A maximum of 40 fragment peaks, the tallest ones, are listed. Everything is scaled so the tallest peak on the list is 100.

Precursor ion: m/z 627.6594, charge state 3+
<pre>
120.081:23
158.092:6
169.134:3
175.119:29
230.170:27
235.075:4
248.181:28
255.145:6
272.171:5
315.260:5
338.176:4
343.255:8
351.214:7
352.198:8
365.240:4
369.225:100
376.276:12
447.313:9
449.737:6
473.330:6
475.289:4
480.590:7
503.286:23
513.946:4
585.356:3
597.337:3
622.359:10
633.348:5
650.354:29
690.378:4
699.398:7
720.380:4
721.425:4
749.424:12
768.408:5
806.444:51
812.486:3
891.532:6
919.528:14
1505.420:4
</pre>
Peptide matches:
1. (+229.16)-LC(+57.02)FVGLMSM(+15.99)IDPPR: 55%
2. (+229.16)-LC(+57.02)FVGLM(+15.99)SMIDPPR: 40%
Annotated peaks (top candidate): immonium F at 120.081; y1-NH3 at 158.092; y1 at 175.119; tag ion at 230.170; int. SM(+15.99) at 235.075; y2-NH3 at 255.145; y2 at 272.171; a1 at 315.260; b1 at 343.255; y3-H2O at 351.214; y3-NH3 at 352.198; y3 at 369.225; a2 at 475.289; b2 at 503.286; y5 at 597.337; a3 at 622.359; b3 at 650.354; a4 at 721.425; b4 at 749.424; b5 at 806.444; a6 at 891.532; b6 at 919.528

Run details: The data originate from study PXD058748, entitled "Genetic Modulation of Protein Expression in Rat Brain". Derived from Rattus norvegicus. Sample details: material: whole brain. Enzyme used for proteolysis: trypsin. Acquired on Orbitrap Fusion with HCD.